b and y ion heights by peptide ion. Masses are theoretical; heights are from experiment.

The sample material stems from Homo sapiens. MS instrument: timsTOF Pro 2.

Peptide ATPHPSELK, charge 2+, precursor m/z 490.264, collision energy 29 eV
260.197 / 38% "y2"
389.239 / 10% "y3"
407.204 / 20% "b4"
476.271 / 8% "y4"
573.324 / 100% "y5"
591.289 / 9% "b6"
710.383 / 45% "y6"
720.331 / 8% "b7"
807.436 / 30% "y7"
833.415 / 52% "b8"

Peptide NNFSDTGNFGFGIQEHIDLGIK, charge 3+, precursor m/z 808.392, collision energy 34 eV
229.093 / 32% "b2"
260.197 / 4% "y2"
317.218 / 14% "y3"
376.162 / 55% "b3"
398.240 / 4% "y7^2"
430.302 / 22% "y4"
462.761 / 7% "y8^2"
463.194 / 18% "b4"
526.790 / 9% "y9^2"
545.329 / 13% "y5"
578.221 / 8% "b5"
583.332 / 6% "y10^2"
611.843 / 17% "y11^2"
658.413 / 9% "y6"
679.268 / 11% "b6"
685.377 / 8% "y12^2"
713.888 / 28% "y13^2"
736.290 / 2% "b7"
787.422 / 32% "y14^2"
795.472 / 13% "y7"
844.444 / 23% "y15^2"
850.333 / 4% "b8"
872.954 / 56% "y16^2"
883.382 / 4% "b16^2"
923.478 / 29% "y17^2"
924.515 / 5% "y8"
980.992 / 42% "y18^2"
997.401 / 1% "b9"
997.437 / 7% "b18^2"
1024.508 / 100% "y19^2"
1052.573 / 19% "y9"
1054.422 / 2% "b10"
1082.490 / 1% "b20^2"
1098.042 / 37% "y20^2"
1139.032 / 7% "b21^2"
1155.063 / 1% "y21^2"
1165.658 / 4% "y10"
1201.491 / 2% "b11"
1222.679 / 5% "y11"
1258.512 / 3% "b12"
1369.747 / 1% "y12"
1426.769 / 6% "y13"
1573.837 / 1% "y14"

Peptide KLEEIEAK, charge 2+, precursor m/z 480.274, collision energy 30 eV
218.150 / 24% "y2"
347.193 / 47% "y3"
371.229 / 33% "b3"
460.277 / 94% "y4"
500.271 / 36% "b4"
589.319 / 21% "y5"
613.356 / 40% "b5"
718.362 / 70% "y6"
742.398 / 50% "b6"
813.435 / 11% "b7"
831.446 / 100% "y7"

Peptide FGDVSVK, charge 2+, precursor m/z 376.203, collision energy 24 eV
246.181 / 23% "y2"
320.124 / 29% "b3"
333.213 / 26% "y3"
419.193 / 28% "b4"
432.282 / 33% "y4"
547.309 / 24% "y5"
604.330 / 100% "y6"

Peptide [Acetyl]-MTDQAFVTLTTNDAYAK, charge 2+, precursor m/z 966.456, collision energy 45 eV
218.150 / 55% "y2"
381.213 / 20% "y3"
390.133 / 43% "b3"
452.250 / 81% "y4"
518.192 / 58% "b4"
567.277 / 45% "y5"
589.229 / 100% "b5"
681.320 / 73% "y6"
736.297 / 48% "b6"
782.368 / 37% "y7"
835.365 / 35% "b7"
883.416 / 57% "y8"
996.500 / 18% "y9"
1097.547 / 12% "y10"
1343.684 / 39% "y12"

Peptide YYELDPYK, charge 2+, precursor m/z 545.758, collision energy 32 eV
310.176 / 9% "y2"
327.134 / 32% "b2"
407.229 / 100% "y3"
456.177 / 21% "b3"
522.256 / 49% "y4"
635.340 / 32% "y5"
764.383 / 63% "y6"
927.446 / 25% "y7"

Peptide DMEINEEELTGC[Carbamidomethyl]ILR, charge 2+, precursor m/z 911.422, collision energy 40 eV
247.075 / 63% "b2"
376.117 / 61% "b3"
401.287 / 38% "y3"
561.318 / 51% "y4"
603.244 / 24% "b5"
618.339 / 100% "y5"
719.387 / 44% "y6"
732.287 / 37% "b6"
832.471 / 37% "y7"
861.329 / 43% "b7"
961.514 / 46% "y8"
1090.556 / 23% "y9"

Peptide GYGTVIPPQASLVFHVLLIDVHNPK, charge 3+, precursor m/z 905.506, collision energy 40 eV
278.114 / 59% "b3"
379.161 / 31% "b4"
478.230 / 35% "b5"
495.267 / 15% "y4"
524.811 / 23% "y9^2"
574.345 / 17% "y10^2"
591.314 / 58% "b6"
594.336 / 35% "y5"
642.875 / 24% "y11^2"
709.363 / 7% "y6"
716.409 / 24% "y12^2"
765.943 / 13% "y13^2"
822.447 / 11% "y7"
913.478 / 17% "b9"
935.531 / 11% "y8"
965.549 / 5% "y17^2"
984.515 / 20% "b10"
1014.075 / 21% "y18^2"
1048.615 / 32% "y9"
1062.602 / 100% "y19^2"
1071.547 / 12% "b11"
1119.144 / 22% "y20^2"
1168.678 / 43% "y21^2"

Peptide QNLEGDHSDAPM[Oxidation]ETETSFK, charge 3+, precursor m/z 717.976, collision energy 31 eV
294.181 / 27% "y2"
356.193 / 6% "b3"
381.213 / 13% "y3"
482.261 / 54% "y4"
485.235 / 26% "b4"
534.223 / 28% "b10^2"
543.245 / 100% "y9^2"
578.763 / 17% "y10^2"
611.304 / 15% "y5"
656.267 / 26% "b12^2"
657.284 / 17% "b6"
712.351 / 27% "y6"
794.343 / 13% "b7"
834.346 / 35% "y15^2"
841.394 / 30% "y7"
881.375 / 13% "b8"
898.868 / 28% "y16^2"
929.873 / 28% "b17^2"
955.410 / 13% "y17^2"
988.429 / 29% "y8"
996.402 / 22% "b9"
1012.431 / 31% "y18^2"
1067.439 / 7% "b10"
1271.546 / 7% "y11"
1358.578 / 16% "y12"

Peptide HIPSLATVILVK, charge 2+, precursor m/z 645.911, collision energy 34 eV
251.150 / 100% "b2"
359.265 / 27% "y3"
472.349 / 27% "y4"
672.465 / 23% "y6"
720.404 / 30% "b7"
743.503 / 12% "y7"
1040.671 / 42% "y10"

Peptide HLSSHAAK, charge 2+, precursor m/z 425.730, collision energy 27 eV
218.150 / 12% "y2"
251.150 / 11% "b2"
289.187 / 6% "y3"
338.182 / 9% "b3"
425.214 / 24% "b4"
426.246 / 43% "y4"
513.278 / 17% "y5"
562.273 / 31% "b5"
600.310 / 100% "y6"
633.310 / 25% "b6"
704.347 / 11% "b7"
713.394 / 37% "y7"

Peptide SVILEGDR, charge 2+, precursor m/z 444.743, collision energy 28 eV
300.192 / 14% "b3"
347.167 / 21% "y3"
476.210 / 48% "y4"
589.294 / 100% "y5"
702.378 / 68% "y6"
801.446 / 12% "y7"

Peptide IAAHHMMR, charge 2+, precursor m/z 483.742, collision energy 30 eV
306.159 / 29% "y2"
393.224 / 68% "b4"
437.200 / 16% "y3"
530.283 / 13% "b5"
574.259 / 100% "y4"
711.318 / 68% "y5"
782.355 / 64% "y6"
853.392 / 45% "y7"